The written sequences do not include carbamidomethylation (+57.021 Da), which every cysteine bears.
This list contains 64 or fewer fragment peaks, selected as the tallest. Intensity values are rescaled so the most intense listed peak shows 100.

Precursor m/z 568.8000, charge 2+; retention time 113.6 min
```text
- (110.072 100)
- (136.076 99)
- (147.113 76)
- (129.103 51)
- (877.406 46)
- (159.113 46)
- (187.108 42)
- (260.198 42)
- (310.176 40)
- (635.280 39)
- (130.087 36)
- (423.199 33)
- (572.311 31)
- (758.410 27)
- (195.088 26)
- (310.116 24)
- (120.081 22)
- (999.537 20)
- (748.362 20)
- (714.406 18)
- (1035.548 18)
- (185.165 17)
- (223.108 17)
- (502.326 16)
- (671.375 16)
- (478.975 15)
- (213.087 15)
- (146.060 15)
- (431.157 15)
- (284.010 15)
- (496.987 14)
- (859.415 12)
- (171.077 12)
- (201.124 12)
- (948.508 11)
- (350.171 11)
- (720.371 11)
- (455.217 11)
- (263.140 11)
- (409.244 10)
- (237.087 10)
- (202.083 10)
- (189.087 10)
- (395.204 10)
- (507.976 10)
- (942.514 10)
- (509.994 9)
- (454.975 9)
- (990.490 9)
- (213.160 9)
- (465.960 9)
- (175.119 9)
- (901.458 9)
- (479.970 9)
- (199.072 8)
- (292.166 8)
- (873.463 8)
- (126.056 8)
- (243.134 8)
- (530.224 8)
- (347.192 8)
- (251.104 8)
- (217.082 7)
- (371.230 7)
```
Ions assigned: 110.07 -> Imm-H | 129.10 -> y1-H2O | 130.09 -> y1-NH3 | 147.11 -> y1 | 195.09 -> b2 | 260.20 -> y2 | 310.12 -> b3 | 371.23 -> y3-H2O | 395.20 -> a4 | 423.20 -> b4 | 455.22 -> internal PDIQ(+0.98) | 502.33 -> y4 | 635.28 -> b6 | 714.41 -> y6 | 720.37 -> a7 | 748.36 -> b7 | 877.41 -> b8 | 942.51 -> y8 | 990.49 -> b9 | 999.54 -> y9
Likeliest peptide: HGDLPDIQ(+0.98)IK 99%
Chemical formula: C50H81N13O17 | Calculated mass: 1135.5873 Da | Mass error: -1.7 ppm | Observed mass: 1135.585 Da | Order taken from the database: P5-D6

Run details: Organism(s): Homo sapiens. Sample conditions: strain: HEK293T; material: cells; method: Q Exactive, data-dependent MS/MS. Enzymatic digestion was performed using trypsin. These are HCD spectra.